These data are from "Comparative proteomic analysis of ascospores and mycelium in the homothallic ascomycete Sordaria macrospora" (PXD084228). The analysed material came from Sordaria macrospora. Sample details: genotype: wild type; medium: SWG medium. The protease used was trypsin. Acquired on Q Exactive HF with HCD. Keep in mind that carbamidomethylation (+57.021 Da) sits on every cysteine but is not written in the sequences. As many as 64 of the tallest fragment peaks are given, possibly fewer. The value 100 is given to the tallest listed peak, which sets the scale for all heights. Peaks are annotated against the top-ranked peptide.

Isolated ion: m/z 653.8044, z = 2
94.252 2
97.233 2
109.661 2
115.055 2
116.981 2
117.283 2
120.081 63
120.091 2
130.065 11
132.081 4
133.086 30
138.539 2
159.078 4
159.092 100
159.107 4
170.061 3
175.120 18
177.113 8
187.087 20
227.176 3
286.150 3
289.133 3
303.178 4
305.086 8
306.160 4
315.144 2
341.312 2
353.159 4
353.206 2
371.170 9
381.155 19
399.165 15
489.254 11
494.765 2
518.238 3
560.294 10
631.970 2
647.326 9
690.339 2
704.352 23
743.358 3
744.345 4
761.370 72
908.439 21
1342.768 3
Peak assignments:
y1 +R: 175.120
y2 +Q: 303.178
y3 +W: 489.254
y4 +A: 560.294
y5 +S: 647.326
y6 +G: 704.352
y7 +G: 761.370
y8 +F: 908.439
b3 +(pyro)-QTW: 399.165
y2-NH3: 286.150
y7-H2O: 743.358
y7-NH3: 744.345
b3-H2O: 381.155
a3: 371.170
internal-SA: 159.078
internal-WQ: 315.144
imm. F: 120.081
imm. W: 159.092
Likeliest peptide: (pyro)-QTWFGGSAWQR
Confidence: confident
Alternatives: none
Chemical formula: C61H79N17O16
Calculated monoisotopic mass: 1305.5891 Da
Share of listed intensity explained: 75%
Bond coverage: 8 of 10
Protein match: Succinate dehydrogenase cytochrome b560 subunit (SMACR_05149, A0A8S8ZQX7)
Position in protein: 69-79
Taxon: Sordaria macrospora